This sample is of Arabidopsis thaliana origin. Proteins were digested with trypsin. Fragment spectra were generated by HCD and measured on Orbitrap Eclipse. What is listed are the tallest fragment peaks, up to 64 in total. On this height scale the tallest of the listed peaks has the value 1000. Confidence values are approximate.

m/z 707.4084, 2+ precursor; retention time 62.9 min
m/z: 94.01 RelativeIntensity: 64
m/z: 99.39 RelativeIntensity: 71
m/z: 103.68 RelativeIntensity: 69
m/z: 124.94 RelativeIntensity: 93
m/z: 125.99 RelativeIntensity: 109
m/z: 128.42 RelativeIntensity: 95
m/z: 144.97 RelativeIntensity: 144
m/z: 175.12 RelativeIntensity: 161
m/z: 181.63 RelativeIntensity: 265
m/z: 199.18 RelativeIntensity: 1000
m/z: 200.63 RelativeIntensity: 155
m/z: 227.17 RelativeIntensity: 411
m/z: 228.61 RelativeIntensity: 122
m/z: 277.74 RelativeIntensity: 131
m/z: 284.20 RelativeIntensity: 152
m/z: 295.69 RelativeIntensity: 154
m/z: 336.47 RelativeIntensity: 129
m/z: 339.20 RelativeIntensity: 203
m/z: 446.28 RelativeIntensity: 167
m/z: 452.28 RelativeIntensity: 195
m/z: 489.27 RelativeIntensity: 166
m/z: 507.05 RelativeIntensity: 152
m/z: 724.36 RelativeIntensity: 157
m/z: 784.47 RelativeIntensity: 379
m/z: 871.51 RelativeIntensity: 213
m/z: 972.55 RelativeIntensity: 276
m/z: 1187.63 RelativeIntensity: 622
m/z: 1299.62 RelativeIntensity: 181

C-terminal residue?
It is lysine (K).

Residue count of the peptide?
13 amino acid residues.

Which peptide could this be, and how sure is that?
LLGSATSPIQIWK
Confidence: 99%

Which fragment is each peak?
199.18: a(2); 1187.63: y(11); 227.17: b(2); 784.47: y(6); 972.55: y(8); 339.20: int PIQ; 452.28: int PIQI; 446.28: y(3); 284.20: b(3)

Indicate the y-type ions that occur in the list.
y3, y6, y8 and y11.

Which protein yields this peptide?
FGGY carbohydrate kinase domain-containing protein (C24_LOCUS19723, A0A5S9XZF4), residues 36 to 48; number of other genes with the same peptide: 5.